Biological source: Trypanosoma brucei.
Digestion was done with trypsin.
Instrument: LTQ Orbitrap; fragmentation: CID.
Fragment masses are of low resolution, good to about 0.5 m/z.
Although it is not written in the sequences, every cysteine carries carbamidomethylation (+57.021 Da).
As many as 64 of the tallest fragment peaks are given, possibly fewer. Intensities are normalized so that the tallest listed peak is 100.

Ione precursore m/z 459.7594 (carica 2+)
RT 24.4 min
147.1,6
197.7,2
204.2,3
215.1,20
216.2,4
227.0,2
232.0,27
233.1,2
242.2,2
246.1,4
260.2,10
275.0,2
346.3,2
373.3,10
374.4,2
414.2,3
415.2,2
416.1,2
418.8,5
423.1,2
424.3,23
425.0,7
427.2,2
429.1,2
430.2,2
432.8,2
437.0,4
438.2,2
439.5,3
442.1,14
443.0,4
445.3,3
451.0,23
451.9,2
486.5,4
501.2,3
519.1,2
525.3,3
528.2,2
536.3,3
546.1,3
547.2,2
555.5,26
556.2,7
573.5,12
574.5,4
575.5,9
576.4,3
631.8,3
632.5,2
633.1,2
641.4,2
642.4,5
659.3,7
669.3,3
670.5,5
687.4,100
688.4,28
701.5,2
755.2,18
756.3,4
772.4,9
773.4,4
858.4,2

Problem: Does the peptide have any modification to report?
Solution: Nope.

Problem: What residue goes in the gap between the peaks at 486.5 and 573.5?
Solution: It works out to 87.0, which fits serine (S) (residue mass 87.0).

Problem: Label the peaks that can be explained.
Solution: 147.1 -> y1, 260.2 -> y2, 373.3 -> y3, 486.5 -> y4, 573.5 -> y5, 687.4 -> y6, 424.3 -> y7^2, 232.0 -> b2, 546.1 -> b5, 659.3 -> b6, 772.4 -> b7, 555.5 -> y5-18, 215.1 -> b2-17, 528.2 -> b5-18, 641.4 -> b6-18, 642.4 -> b6-17, 204.2 -> a2, 451.0 -> parent-18^2, 374.4 -> y3 M+1, 574.5 -> y5 M+1, 688.4 -> y6 M+1, 773.4 -> b7 M+1

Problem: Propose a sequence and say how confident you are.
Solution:
  ACNSLLLK: 0.99

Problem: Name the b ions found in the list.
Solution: b2, b5, b6 and b7.

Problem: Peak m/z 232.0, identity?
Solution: What appears at m/z 232.0 is b2, namely the first 2 residues (AC), charge 1+.

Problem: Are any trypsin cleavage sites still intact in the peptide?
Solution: No.

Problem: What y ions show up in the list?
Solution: y1, y2, y3, y4, y5, y6 and y7.